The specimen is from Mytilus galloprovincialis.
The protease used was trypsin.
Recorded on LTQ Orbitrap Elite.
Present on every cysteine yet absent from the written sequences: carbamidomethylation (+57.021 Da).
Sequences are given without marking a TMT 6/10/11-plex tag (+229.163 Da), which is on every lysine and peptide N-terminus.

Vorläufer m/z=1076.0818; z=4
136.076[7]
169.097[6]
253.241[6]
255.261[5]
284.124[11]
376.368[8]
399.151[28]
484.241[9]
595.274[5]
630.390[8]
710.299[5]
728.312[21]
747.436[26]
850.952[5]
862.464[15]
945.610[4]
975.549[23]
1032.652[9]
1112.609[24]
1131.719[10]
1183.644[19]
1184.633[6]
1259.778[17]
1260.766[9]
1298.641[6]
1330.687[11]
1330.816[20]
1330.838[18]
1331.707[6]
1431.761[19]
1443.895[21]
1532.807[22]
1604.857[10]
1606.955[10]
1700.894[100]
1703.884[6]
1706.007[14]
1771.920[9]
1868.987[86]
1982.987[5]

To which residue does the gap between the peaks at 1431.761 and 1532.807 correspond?
The spacing of 101.046 matches threonine (T), whose residue mass is 101.048.

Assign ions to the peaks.
747.436 is y7 | 862.464 is y8 +D | 975.549 is y9 +L | 1112.609 is y10 +H | 1183.644 is y11 +A | 1431.761 is y13 +TF | 1532.807 is y14 +T | 1700.894 is y16 +PA | 850.952 is y16 2+ | 1771.920 is y17 +A | 1868.987 is y18 +P | 1298.641 is y25 2+ | 945.610 is b5 | 1032.652 is b6 +S | 1131.719 is b7 +V | 1259.778 is b8 +Q | 630.390 is b8 2+ | 1330.816 is b9 +A | 1443.895 is b10 +I | 1606.955 is b11 +Y | 1706.007 is b12 +V | 169.097 is int PA | 284.124 is int PAD | 399.151 is int PADD | 136.076 is Imm-Y

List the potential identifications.
KGSITSVQAIYVPADDLTDPAPATTFAHLDATTVLSR
Chance of being right: 0.99

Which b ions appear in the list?
b5, b6, b7, b8, b9, b10, b11 and b12.

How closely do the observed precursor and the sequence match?
The theoretical value, m/z 1076.0822, yields a relative error of -0.4 ppm.

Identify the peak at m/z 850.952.
That's y16 2+ at m/z 850.952, in other words the last 16 residues (PATTFAHLDATTVLSR), charge 2+.